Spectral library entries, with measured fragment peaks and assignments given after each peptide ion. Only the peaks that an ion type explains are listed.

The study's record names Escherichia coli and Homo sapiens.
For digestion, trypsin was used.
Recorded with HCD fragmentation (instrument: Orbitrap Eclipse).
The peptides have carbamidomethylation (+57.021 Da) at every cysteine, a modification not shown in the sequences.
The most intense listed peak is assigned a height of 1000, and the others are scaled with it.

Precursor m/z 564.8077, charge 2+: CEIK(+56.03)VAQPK
m/z: 84.081, RelativeIntensity: 376, ion: imm. K-17
m/z: 86.096, RelativeIntensity: 443, ion: imm. L/I
m/z: 101.071, RelativeIntensity: 114, ion: imm. Q
m/z: 129.102, RelativeIntensity: 1000, ion: y(1)-18
m/z: 130.086, RelativeIntensity: 254, ion: y(1)-17
m/z: 133.043, RelativeIntensity: 195, ion: a(1)
m/z: 147.113, RelativeIntensity: 524, ion: y(1)
m/z: 226.155, RelativeIntensity: 156, ion: y(2)-18
m/z: 244.166, RelativeIntensity: 970, ion: y(2)
m/z: 262.086, RelativeIntensity: 486, ion: a(2)
m/z: 290.081, RelativeIntensity: 799, ion: b(2)
m/z: 299.172, RelativeIntensity: 217, ion: int. VAQ
m/z: 355.198, RelativeIntensity: 200, ion: y(3)-17
m/z: 403.165, RelativeIntensity: 224, ion: b(3)
m/z: 443.262, RelativeIntensity: 337, ion: y(4)
m/z: 483.294, RelativeIntensity: 121, ion: int. K(+56.03)VAQ
m/z: 542.331, RelativeIntensity: 440, ion: y(5)
m/z: 587.285, RelativeIntensity: 143, ion: b(4)
m/z: 726.452, RelativeIntensity: 562, ion: y(6)
m/z: 839.537, RelativeIntensity: 382, ion: y(7)
Assignment confidence: strong, 90%

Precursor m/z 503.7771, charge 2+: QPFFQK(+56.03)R
m/z: 84.044, RelativeIntensity: 118, ion: imm. Q-17
m/z: 101.071, RelativeIntensity: 191, ion: a(1)
m/z: 120.081, RelativeIntensity: 758, ion: imm. F
m/z: 175.119, RelativeIntensity: 311, ion: y(1)
m/z: 208.108, RelativeIntensity: 299, ion: b(2)-18
m/z: 209.092, RelativeIntensity: 181, ion: b(2)-17
m/z: 276.135, RelativeIntensity: 55, ion: int. FQ
m/z: 359.240, RelativeIntensity: 194, ion: y(2)
m/z: 470.273, RelativeIntensity: 126, ion: y(3)-17
m/z: 487.299, RelativeIntensity: 417, ion: y(3)
m/z: 494.772, RelativeIntensity: 1000, ion: precursor-18^2
m/z: 634.367, RelativeIntensity: 372, ion: y(4)
m/z: 781.435, RelativeIntensity: 526, ion: y(5)
Assignment confidence: strong, 90%